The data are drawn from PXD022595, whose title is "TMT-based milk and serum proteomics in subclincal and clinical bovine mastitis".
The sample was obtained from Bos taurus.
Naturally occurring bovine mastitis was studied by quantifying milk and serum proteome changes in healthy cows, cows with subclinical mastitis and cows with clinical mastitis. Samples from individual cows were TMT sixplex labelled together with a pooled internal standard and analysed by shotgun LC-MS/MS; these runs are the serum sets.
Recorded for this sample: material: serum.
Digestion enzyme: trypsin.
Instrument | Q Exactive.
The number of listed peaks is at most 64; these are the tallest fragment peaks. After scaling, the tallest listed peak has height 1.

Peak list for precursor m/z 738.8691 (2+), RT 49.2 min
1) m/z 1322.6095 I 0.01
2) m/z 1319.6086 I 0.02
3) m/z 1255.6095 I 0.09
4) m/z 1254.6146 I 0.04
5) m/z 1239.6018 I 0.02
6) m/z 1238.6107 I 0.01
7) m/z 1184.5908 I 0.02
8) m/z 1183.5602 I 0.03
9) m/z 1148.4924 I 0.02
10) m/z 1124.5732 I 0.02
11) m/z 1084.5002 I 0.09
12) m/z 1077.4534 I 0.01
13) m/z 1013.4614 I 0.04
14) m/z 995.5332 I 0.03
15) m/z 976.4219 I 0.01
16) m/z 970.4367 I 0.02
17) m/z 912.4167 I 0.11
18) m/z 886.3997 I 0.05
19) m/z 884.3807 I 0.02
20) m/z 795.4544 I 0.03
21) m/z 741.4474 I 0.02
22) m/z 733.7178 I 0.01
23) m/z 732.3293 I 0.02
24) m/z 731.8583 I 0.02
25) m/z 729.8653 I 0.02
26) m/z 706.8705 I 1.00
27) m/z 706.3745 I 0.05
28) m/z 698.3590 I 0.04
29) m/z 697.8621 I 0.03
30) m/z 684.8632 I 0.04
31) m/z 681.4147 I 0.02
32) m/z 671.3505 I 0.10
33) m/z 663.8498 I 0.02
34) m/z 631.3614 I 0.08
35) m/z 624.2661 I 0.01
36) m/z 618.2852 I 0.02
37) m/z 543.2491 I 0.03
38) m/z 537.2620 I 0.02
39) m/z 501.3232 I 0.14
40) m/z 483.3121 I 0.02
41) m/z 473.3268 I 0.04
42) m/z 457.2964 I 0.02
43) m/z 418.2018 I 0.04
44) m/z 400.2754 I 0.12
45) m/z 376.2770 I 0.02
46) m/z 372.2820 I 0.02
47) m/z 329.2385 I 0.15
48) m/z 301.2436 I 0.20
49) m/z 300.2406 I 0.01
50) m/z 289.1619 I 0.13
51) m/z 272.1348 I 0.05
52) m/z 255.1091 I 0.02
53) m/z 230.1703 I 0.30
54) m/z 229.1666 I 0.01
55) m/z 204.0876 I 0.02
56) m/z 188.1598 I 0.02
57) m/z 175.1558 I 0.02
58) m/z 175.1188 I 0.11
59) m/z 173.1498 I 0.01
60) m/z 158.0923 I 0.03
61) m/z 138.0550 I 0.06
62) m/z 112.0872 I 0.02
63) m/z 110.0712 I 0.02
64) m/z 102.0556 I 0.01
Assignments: 175.12 (y1), 289.16 (y2), 418.20 (y3), 618.29 (y5), 732.33 (y6), 976.42 (y8), 1077.45 (y9), 1148.49 (y10), 329.24 (b1), 400.28 (b2), 501.32 (b3), 158.09 (y1-17), 272.13 (y2-17), 912.42 (y8-64), 1013.46 (y9-64), 1084.50 (y10-64), 483.31 (b3-18), 681.41 (b5-64), 795.45 (b6-64), 995.53 (b8-64), 1124.57 (b9-64), 301.24 (a1), 372.28 (a2), 473.33 (a3), 706.87 (p-64^2), 729.87 (p-18^2), 102.06 (imm E), 112.09 (imm R-17), 230.17 (whole tag)
Proposed peptides:
  [TMT6plex]-VATPM[Oxidation]NAEENR [99%]
Modified residues: a TMT 6/10/11-plex tag on the N-terminus and oxidation on M5 | Chemical formula: C57[13C]4H102N17[15N]O22S | Mass error: -0.3 ppm | Matched intensity: 74% | Bond coverage: 8 of 10 | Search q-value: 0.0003 | Protein match: Mannose-binding protein C (MBL, O02659) | Location: 163-173 | Observed mass: 1475.724 Da | Order taken from the database: P4-M5, A7-E8